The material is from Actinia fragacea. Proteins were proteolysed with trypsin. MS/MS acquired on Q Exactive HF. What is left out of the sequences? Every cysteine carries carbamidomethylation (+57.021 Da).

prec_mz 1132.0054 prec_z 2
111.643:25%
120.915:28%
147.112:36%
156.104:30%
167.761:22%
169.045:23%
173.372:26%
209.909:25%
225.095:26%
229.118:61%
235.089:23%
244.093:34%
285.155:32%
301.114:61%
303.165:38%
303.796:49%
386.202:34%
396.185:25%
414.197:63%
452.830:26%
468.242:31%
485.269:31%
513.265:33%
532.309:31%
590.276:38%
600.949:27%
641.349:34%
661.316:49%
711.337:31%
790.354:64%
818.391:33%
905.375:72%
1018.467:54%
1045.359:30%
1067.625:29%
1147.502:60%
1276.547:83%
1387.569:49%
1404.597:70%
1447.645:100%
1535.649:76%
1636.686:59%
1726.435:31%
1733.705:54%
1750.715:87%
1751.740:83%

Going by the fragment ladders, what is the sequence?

Precursor neutral mass is 2261.996 Da (m/z 1132.0054, charge state 2+).

Reading from the C-terminal end, the y series starts at water plus a proton (19.018):
y1 147.112: +128.094 = K
y(n) 590.276: +443.164 = unidentified residues
y(n) 661.316: +71.040 = A
y(n) 790.354: +129.038 = E
y(n) 905.375: +115.021 = D
y(n) 1018.467: +113.092 = L/I
y(n) 1147.502: +129.035 = E
y(n) 1276.547: +129.045 = E
y(n) 1404.597: +128.050 = Q
y(n) 1535.649: +131.052 = M
y(n) 1636.686: +101.037 = T
y(n) 1750.715: +114.029 = N
Beyond the last y ion, up to the whole peptide (MH+): 512.29 = unidentified residues

Stepping through the b ions from the N-terminus, beginning from a proton (1.007):
b2 229.118: +228.111 = possibly D + L/I, or E + V, or M + P (order not shown)
b4 414.197: +185.079 = possibly A + N, or G + Q (order not shown)
b5 513.265: +99.068 = V

Partial sequence: <228.111><185.079>VNTMQEELDEA<443.164>K. L = Leu or Ile.

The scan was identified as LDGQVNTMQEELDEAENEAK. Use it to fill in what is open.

The gap of 228.111 is LD, calculated 228.111.
The gap of 185.079 is GQ, calculated 185.080.
The gap of 443.164 is ENEA, calculated 443.165.
Its calculated mass is 2261.996 Da, and the precursor gives 2261.996.

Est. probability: 99%
Annotation:
m/z 147.112: y1 +K
m/z 590.276: y5
m/z 661.316: y6 +A
m/z 790.354: y7 +E
m/z 905.375: y8 +D
m/z 1018.467: y9 +L
m/z 1147.502: y10 +E
m/z 1276.547: y11 +E
m/z 1404.597: y12 +Q
m/z 1535.649: y13 +M
m/z 1636.686: y14 +T
m/z 1750.715: y15 +N
m/z 229.118: b2 +LD
m/z 414.197: b4 +GQ
m/z 513.265: b5 +V
m/z 1387.569: y12-NH3
m/z 1733.705: y15-NH3
m/z 396.185: b4-H2O
m/z 711.337: b7-NH3
m/z 386.202: a4
m/z 485.269: a5
m/z 244.093: EN internal
m/z 285.155: GQV internal
m/z 301.114: DGQ internal